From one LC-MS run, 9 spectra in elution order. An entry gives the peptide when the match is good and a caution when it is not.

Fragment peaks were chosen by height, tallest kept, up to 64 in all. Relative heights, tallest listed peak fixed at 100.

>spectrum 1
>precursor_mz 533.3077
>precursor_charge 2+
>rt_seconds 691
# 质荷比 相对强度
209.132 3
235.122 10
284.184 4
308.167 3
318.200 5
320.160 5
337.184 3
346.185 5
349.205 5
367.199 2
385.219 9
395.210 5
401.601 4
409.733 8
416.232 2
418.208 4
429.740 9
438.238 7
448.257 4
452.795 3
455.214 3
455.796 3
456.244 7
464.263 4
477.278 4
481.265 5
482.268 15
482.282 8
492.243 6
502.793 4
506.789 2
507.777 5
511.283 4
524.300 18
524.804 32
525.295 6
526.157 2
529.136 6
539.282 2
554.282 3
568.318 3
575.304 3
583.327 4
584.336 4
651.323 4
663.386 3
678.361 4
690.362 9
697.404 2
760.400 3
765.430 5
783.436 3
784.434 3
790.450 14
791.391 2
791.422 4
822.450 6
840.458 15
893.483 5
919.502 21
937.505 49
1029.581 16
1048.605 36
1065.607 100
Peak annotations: none made
Top hit: no reliable match

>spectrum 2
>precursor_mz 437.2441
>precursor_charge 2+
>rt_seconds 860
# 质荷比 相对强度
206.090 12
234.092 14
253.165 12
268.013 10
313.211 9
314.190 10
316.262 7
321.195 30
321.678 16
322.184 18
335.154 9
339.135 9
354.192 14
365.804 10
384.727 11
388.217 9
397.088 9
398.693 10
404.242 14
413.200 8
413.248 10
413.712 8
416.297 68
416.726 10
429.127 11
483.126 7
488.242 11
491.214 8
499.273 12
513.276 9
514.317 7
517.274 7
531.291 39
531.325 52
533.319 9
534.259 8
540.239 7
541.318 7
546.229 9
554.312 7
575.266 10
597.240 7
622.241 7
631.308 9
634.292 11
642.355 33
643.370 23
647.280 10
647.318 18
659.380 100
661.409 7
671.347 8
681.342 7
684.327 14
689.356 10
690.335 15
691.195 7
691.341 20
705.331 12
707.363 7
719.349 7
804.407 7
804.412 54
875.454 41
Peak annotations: 321.195 is y5-H2O++; 321.678 is y5-NH3++; 416.297 is y3; 513.276 is int(QDLR); 531.325 is y4; 642.355 is y5-NH3; 659.380 is y5
Top hit: DVQDLRK
P(correct): 50%

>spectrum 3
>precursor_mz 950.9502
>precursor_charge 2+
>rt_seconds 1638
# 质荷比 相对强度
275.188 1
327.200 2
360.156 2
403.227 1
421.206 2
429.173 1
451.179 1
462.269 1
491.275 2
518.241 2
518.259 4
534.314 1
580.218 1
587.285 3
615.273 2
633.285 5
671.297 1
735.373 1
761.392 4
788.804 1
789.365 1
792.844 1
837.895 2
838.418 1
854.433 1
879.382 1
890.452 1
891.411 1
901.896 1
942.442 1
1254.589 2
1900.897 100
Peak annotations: none made
Top hit: not identified

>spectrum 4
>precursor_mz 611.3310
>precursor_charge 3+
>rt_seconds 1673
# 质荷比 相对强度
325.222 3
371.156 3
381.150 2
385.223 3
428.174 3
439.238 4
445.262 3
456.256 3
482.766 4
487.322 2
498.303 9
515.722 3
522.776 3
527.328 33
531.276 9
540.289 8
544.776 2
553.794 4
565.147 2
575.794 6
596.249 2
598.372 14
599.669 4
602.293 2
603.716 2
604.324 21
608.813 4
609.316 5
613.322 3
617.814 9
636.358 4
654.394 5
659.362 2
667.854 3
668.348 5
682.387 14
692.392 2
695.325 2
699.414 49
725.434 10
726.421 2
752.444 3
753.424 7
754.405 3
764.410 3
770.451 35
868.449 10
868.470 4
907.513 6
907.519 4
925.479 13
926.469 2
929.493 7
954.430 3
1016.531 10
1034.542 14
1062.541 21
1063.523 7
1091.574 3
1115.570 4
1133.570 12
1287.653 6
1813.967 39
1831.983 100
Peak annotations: none made
Top hit: unknown

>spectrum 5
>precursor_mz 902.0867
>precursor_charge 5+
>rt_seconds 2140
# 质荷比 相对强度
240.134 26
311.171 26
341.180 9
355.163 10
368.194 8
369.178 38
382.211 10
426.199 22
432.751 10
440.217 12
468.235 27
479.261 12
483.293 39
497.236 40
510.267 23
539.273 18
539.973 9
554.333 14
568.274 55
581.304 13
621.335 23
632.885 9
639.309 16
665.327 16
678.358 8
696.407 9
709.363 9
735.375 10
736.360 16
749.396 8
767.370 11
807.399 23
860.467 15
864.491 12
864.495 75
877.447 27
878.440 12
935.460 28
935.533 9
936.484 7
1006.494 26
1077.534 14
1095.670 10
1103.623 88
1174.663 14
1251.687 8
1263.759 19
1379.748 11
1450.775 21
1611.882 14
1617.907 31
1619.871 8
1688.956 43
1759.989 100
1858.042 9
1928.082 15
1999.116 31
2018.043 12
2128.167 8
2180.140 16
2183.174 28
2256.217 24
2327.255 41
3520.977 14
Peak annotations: none made
Top hit: no reliable match

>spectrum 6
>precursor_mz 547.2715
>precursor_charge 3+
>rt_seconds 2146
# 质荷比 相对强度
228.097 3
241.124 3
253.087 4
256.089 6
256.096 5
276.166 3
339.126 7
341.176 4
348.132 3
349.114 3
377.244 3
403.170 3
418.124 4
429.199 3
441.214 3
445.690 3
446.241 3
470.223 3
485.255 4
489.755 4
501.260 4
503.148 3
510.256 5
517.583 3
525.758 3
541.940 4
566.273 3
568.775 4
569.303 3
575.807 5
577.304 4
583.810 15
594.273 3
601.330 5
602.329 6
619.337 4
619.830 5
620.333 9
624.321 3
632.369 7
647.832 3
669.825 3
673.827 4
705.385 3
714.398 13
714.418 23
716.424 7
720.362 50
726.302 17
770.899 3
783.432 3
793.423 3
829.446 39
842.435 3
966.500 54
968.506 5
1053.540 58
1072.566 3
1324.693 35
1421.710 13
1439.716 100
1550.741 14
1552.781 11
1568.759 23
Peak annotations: none made
Top hit: unknown

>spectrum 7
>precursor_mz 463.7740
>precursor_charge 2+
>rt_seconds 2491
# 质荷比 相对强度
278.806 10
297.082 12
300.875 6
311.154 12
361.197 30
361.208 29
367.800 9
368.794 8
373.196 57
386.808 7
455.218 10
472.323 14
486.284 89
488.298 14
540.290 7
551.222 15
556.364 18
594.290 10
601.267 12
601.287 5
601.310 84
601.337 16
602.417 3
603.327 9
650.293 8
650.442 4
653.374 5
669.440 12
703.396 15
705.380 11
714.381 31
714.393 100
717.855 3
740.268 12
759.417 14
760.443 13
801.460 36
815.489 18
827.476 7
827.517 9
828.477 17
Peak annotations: none made
Top hit: none found

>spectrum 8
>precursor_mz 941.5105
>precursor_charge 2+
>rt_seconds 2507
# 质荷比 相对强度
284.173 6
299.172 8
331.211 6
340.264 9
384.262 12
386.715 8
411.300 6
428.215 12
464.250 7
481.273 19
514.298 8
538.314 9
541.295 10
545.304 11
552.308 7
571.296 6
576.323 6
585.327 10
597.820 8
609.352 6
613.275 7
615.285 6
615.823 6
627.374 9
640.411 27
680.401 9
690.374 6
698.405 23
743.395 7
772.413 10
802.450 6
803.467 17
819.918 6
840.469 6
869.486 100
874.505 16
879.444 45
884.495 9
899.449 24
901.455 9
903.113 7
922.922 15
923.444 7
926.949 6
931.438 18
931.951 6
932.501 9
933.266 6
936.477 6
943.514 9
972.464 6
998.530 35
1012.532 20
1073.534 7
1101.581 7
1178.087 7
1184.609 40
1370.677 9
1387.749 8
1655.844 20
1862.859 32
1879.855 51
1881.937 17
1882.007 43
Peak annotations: none made
Top hit: unknown

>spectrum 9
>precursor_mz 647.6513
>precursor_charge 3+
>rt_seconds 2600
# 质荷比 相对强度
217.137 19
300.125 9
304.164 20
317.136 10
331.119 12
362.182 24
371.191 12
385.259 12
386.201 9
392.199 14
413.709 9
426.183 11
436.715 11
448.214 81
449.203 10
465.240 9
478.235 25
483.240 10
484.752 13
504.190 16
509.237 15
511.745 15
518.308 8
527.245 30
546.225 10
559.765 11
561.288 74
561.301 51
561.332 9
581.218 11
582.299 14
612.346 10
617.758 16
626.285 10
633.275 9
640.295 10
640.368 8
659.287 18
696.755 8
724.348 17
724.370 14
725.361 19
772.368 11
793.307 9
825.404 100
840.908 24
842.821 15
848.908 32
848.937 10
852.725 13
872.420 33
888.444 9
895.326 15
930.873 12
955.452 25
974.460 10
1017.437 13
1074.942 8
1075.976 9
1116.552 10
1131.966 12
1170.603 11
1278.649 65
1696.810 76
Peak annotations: none made
Top hit: unassigned

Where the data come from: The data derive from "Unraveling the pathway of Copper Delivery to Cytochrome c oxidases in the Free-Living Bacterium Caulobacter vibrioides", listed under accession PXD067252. The sample derives from Caulobacter vibrioides NA1000. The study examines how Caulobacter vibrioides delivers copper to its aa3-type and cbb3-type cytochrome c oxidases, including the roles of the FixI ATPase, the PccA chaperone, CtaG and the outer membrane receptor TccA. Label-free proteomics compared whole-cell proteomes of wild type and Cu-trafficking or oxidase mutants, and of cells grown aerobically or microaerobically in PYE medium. The protease used was trypsin. Instrument of acquisition: timsTOF Pro.